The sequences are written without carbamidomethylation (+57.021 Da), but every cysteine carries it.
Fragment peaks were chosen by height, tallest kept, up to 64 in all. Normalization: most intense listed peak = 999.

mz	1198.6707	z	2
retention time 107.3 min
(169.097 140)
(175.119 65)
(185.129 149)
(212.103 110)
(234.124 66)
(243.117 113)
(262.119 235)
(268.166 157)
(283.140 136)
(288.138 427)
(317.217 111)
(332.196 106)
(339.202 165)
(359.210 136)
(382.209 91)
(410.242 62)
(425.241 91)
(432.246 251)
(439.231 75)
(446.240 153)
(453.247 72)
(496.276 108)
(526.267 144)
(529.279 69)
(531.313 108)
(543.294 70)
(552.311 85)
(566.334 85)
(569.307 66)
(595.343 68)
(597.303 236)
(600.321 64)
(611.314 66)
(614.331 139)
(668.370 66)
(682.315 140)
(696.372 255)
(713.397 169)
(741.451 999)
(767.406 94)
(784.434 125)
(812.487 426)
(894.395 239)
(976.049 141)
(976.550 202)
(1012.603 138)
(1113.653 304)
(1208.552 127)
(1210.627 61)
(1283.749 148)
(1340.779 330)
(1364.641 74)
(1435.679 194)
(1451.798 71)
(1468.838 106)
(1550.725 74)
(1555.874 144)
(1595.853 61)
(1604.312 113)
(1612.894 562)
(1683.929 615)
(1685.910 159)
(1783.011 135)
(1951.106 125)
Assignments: y7 (741.451), y18 (1683.929), y17 (1612.894), y8 (812.487), y14 (1340.779), y11 (1113.653), b7-NH3 (696.372), y4 (432.246), b6-NH3 (597.303), internal-FN (262.119), y21^2 13C (976.550), b7 (713.397), internal-PAVA (339.202), internal-PAV (268.166), b4 (446.240), b2 (185.129), y13 (1283.749), b5-NH3 (526.267), y16 (1555.874), y21^2 (976.049), internal-PA (169.097), b6 (614.331), y10 (1012.603), internal-NPA (283.140), y19 (1783.011), b8 (784.434), y3 (317.217), internal-NP (212.103), y5 (531.313), internal-PLVDA (496.276), y15 (1468.838), b3 (332.196), b8-NH3 (767.406), internal-PLVD (425.241), internal-NPAV (382.209), b5 (543.294), internal-PLVDAV (595.343), internal-FN-CO (234.124), y17-NH3 (1595.853)
Putative peptide: ALFNPAVAGSQGGITSLAPLVDAVK [90%]
Molecular formula: C108H178N28O33; Theoretical neutral mass: 2395.3111 Da; Bonds covered: 18 of 24; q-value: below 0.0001; Taxon: Myxococcus xanthus; Observed mass: 2395.327 Da; Order not fixed by the main ion series: A1-L2, G13-I14, S16-L17, P19-L20, A23-K25

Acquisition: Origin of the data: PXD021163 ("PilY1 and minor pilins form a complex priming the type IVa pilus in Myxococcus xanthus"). Sample organism: Myxococcus xanthus DK 1622. Sample conditions: strain: DK1622 derivative. The protease here was trypsin. Instrument = Q Exactive.